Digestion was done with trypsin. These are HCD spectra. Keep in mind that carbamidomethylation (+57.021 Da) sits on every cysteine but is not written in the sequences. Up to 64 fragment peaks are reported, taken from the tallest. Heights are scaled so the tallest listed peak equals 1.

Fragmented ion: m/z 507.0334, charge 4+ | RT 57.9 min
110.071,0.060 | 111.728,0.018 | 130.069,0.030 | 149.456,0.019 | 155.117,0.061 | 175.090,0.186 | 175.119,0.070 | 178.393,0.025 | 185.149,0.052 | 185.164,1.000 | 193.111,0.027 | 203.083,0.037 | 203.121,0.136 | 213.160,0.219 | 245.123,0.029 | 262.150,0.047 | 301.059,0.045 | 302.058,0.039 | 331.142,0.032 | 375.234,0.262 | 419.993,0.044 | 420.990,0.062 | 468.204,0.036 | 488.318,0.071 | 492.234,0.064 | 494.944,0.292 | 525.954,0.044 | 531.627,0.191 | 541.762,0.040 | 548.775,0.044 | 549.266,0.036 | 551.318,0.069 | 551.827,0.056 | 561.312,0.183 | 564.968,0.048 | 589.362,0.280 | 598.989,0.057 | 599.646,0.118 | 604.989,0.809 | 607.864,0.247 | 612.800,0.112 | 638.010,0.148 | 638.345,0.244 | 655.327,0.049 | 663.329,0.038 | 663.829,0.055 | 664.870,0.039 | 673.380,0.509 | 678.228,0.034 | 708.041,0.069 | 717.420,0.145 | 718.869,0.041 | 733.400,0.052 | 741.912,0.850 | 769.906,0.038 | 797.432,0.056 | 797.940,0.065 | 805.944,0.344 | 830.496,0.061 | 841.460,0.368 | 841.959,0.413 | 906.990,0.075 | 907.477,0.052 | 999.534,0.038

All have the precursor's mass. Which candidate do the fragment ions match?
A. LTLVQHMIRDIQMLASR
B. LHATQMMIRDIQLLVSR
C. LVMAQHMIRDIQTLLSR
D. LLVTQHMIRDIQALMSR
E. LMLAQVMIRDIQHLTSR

Choose C, LVMAQHMIRDIQTLLSR. Series b and y, matched ions: 3 for A, 3 for B, 20 for C, 3 for D and 3 for E.

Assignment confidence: almost certain
Fragment matches:
110.071 → immonium H
175.090 → int. MA-CO
175.119 → y1
185.164 → a2
203.083 → int. MA
213.160 → b2
245.123 → y2-NH3
262.150 → y2
331.142 → int. MAQ
375.234 → y3
468.204 → int. MAQH
488.318 → y4
494.944 → y12^3
551.318 → y9^2
561.312 → y14^3
589.362 → y5
604.989 → y15^3
607.864 → y10^2
638.010 → y16^3
638.345 → y16^3 isotope
663.329 → b6-NH3
664.870 → y11-NH3^2
673.380 → y11^2
717.420 → y6
718.869 → b12^2
733.400 → y12-NH3^2
741.912 → y12^2
797.432 → y13-NH3^2
797.940 → y13-NH3^2 isotope
805.944 → y13^2
830.496 → y7
841.460 → y14^2
841.959 → y14^2 isotope
906.990 → y15^2